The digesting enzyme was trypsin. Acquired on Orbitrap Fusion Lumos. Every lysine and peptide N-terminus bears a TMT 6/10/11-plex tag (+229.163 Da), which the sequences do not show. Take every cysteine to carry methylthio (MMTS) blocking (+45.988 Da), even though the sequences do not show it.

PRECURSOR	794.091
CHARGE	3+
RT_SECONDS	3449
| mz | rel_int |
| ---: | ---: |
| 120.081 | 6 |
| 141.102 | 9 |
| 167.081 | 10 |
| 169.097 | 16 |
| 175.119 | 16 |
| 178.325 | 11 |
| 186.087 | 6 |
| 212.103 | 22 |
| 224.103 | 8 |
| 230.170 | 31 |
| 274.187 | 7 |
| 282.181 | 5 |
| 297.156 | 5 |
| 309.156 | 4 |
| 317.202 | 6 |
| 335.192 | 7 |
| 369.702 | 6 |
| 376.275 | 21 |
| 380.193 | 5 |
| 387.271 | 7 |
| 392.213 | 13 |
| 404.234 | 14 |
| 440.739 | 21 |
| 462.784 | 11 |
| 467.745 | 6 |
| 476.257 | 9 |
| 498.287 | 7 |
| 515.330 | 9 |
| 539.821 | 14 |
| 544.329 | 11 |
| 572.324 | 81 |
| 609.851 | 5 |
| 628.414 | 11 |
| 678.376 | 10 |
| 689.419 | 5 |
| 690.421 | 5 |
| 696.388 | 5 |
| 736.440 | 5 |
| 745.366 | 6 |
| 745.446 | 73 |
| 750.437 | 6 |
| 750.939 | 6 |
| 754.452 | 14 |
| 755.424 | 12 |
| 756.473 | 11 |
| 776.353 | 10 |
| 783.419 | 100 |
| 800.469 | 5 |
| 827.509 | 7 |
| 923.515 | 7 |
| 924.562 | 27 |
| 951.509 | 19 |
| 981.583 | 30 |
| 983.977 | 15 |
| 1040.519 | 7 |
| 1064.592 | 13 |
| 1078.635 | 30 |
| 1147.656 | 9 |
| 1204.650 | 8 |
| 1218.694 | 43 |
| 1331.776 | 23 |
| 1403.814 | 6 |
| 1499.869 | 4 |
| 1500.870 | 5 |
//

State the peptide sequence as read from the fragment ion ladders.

Converting the precursor at m/z 794.091 (3+) to neutral mass gives 2379.251 Da.

Stepping through the y ions from the C-terminus, beginning from water plus a proton (19.018):
y1 175.119: +156.101 = R
y2 274.187: +99.068 = V
y3 387.271: +113.084 = L/I
y4 515.330: +128.059 = Q
y5 628.414: +113.084 = L/I
y6 756.473: +128.059 = Q
y7 827.509: +71.036 = A
y8 924.562: +97.053 = P
y9 981.583: +57.021 = G
y10 1078.635: +97.052 = P
Final y -> MH+: 1301.62 = a gap that this step does not resolve

The b ions, taken from the N-terminus, build up from a proton (1.007):
b1 317.202: +316.195 = S with the terminal +229.16
b2 404.234: +87.032 = S
b4 572.324: +168.090 = a gap consistent with A + P
b6 783.419: +211.095 = a gap consistent with N + P
b8 951.509: +168.090 = a gap consistent with A + P
b9 1064.592: +113.083 = L/I

Joining the ladders at b 1064.592 and y 1078.635: 238.04 = a gap that this step does not resolve

Sequence with mass gaps: SS{168.090}{211.095}{168.090}L{238.04}PGPAQLQLVR. Read L as L or I.

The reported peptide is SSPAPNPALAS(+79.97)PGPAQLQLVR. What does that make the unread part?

168.090: PA, 168.090 by calculation
211.095: PN, 211.096 by calculation
168.090: PA, 168.090 by calculation
238.04: AS(+79.97), 238.035 by calculation
Total: 2379.251 Da calculated, 2379.251 Da from the precursor.

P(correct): 99%
What each peak is: 175.119 (y1); 274.187 (y2); 387.271 (y3); 515.330 (y4); 628.414 (y5); 756.473 (y6); 827.509 (y7); 924.562 (y8); 462.784 (y8++); 981.583 (y9); 1078.635 (y10); 539.821 (y10++); 317.202 (b1); 404.234 (b2); 572.324 (b4); 783.419 (b6); 951.509 (b8); 1064.592 (b9); 1147.656 (y11-H3PO4); 1218.694 (y12-H3PO4); 609.851 (y12-H3PO4++); 1331.776 (y13-H3PO4); 1499.869 (y15-H3PO4); 750.437 (y15-H3PO4++); 1204.650 (b11-H3PO4); 544.329 (a4); 755.424 (a6); 923.515 (a8); 141.102 (internal PA-CO); 169.097 (internal PA); 212.103 (internal PN); 282.181 (internal PAL); 297.156 (internal PAQ); 309.156 (internal PNP); 380.193 (internal PAPN); 230.170 (whole tag); 750.939 (y15-H3PO4++ iso1); 1500.870 (y15-H3PO4 iso1)